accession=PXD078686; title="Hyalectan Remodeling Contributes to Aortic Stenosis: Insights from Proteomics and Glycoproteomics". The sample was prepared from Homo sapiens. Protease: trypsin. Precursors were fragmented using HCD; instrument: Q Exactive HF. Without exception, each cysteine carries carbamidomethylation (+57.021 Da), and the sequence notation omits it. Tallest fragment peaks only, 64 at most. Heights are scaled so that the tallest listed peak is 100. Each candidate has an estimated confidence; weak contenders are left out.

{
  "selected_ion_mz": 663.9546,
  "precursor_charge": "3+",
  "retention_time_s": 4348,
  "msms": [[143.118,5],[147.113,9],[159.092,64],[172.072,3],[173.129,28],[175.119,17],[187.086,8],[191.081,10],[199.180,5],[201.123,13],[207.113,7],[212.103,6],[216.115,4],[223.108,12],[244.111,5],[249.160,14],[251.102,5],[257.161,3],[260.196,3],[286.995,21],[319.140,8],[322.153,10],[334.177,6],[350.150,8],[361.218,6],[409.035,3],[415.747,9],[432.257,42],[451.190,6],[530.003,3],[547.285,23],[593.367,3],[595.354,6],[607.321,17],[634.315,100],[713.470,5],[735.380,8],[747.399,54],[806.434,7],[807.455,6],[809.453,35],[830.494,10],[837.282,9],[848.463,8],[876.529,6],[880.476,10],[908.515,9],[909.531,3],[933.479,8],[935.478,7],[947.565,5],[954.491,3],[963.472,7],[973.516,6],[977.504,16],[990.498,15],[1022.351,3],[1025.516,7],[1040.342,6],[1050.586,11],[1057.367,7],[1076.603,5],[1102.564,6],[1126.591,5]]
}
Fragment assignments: y6 (634.315), immonium W (159.092), y7 (747.399), y4 (432.257), int(LS-CO) (173.129), y5 (547.285), y1 (175.119), y9 (990.498), int(LS) (201.123), b7 (837.282), y8 (933.479), b3 (319.140), b9 (1057.367), y3 (361.218), b9-NH3 (1040.342), b2 (172.072), y2-NH3 (257.161)
Candidate peptides:
#1 NGFDQCDYGWLSDASVR	99%
Elemental formula: C85H120N24O30S | Mass error: +4.9 ppm